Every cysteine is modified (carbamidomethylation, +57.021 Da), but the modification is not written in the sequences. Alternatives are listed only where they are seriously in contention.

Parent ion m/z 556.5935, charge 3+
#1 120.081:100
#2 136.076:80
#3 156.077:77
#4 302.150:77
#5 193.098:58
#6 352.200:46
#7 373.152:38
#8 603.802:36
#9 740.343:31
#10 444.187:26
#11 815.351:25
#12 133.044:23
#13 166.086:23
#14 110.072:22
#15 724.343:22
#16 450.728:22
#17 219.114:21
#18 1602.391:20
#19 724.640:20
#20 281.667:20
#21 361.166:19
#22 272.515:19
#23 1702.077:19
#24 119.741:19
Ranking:
1. GYPHLCSICDLPVH, 0.90
Modified residues: only the fixed ones; Elemental formula: C73H110N20O21S2; Error: -0.5 ppm; Intensity explained: 45%; Precursor neutral mass: 1666.759 Da; Peptide ends: one end was not made by the enzyme
Fragment annotation:
156.077  y1
352.200  y3
740.343  y6
724.343  y12²⁺
815.351  b7
193.098  a2
110.072  imm H
133.044  imm C(cam)
136.076  imm Y

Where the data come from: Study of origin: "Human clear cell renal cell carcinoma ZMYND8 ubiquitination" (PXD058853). Species sampled: Homo sapiens. Sample details: strain: HEK293T; material: cell lysate immunoprecipitate; genotype: overexpression of tagged ZMYND8, ubiquitin and SPOP. Protease used: trypsin. MS instrument: LTQ Orbitrap Elite. The software merged each recognised isotope cluster into one peak at charge 1.